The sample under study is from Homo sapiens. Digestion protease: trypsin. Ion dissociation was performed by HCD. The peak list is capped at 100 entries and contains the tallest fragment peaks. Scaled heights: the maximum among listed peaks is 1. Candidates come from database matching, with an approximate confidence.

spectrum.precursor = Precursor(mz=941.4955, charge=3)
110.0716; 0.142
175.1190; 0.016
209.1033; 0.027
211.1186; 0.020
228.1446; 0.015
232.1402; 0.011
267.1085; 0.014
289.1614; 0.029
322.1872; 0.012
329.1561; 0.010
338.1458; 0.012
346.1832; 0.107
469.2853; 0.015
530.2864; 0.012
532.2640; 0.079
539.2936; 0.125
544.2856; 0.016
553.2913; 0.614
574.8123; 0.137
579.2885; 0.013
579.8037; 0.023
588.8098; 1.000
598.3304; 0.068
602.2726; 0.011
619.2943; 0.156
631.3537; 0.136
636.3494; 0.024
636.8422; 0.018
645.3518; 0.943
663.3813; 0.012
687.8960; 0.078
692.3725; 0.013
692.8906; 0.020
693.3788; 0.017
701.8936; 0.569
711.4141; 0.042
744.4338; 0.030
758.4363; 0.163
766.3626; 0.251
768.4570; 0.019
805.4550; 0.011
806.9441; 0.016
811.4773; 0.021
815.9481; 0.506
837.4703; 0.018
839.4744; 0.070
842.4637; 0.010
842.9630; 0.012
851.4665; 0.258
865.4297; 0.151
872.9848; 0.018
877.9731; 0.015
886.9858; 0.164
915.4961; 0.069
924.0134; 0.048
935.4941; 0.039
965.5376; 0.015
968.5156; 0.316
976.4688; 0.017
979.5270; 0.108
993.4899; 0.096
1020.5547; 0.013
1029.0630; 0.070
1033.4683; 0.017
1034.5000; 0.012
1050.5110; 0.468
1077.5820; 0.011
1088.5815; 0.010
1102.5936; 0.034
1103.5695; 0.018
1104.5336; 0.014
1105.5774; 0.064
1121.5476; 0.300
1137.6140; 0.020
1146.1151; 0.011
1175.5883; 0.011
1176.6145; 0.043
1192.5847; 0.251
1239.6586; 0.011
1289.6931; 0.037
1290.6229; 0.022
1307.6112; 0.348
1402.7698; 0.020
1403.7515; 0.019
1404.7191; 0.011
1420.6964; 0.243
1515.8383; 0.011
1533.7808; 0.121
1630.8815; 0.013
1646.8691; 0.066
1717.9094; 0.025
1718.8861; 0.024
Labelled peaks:
y1: 175.1190
y2: 232.1402
y3: 289.1614
y4: 346.1832
y5: 532.2640
y6: 619.2943
y7: 766.3626
y8: 865.4297
y9: 993.4899
y10: 1050.5110
y11: 1121.5476
y12: 1192.5847
y13: 1307.6112
y14: 1420.6964
y15: 1533.7808
y16: 1646.8691
y17: 1717.9094
b2: 228.1446
b4: 469.2853
b5: 598.3304
b6: 711.4141
b8: 839.4744
b9: 968.5156
b10: 1105.5774
b10++: 553.2913
b11: 1176.6145
b11++: 588.8098
b12: 1289.6931
b12++: 645.3518
b13: 1402.7698
b13++: 701.8936
b14++: 758.4363
b15: 1630.8815
b15++: 815.9481
b16++: 851.4665
b17++: 886.9858
b18++: 915.4961
b19++: 979.5270
b20++: 1029.0630
b21++: 1102.5936
b22++: 1146.1151
y4-NH3: 329.1561
y6-NH3: 602.2726
y9-NH3: 976.4688
b2-NH3: 211.1186
b10-H2O++: 544.2856
b11-H2O++: 579.8037
b12-H2O++: 636.3494
b12-NH3++: 636.8422
b13-H2O++: 692.8906
b13-NH3++: 693.3788
b15-H2O++: 806.9441
b16-H2O++: 842.4637
b17-H2O++: 877.9731
b20-NH3++: 1020.5547
a8: 811.4773
a10: 1077.5820
precursor-H2O+++: 935.4941
HA internal: 209.1033
EH internal: 267.1085
HAL internal: 322.1872
AEH internal: 338.1458
imm(H): 110.0716
b16-H2O++ isotope: 842.9630
Plausible peptides:
#1 ARQLELGAEHALLLDAAGQVFSWGGGR: 0.99
PTMs: none
Molecular formula: C125H196N38O37
Theoretical neutral mass: 2821.4624 Da
Backbone bonds with an ion: 23 of 26
Source protein: RCC1 domain-containing protein 1 (RCCD1, A6NED2)
Organism: Homo sapiens
Stretches of unproven order: A1-R2, Q3-L4, G7-A8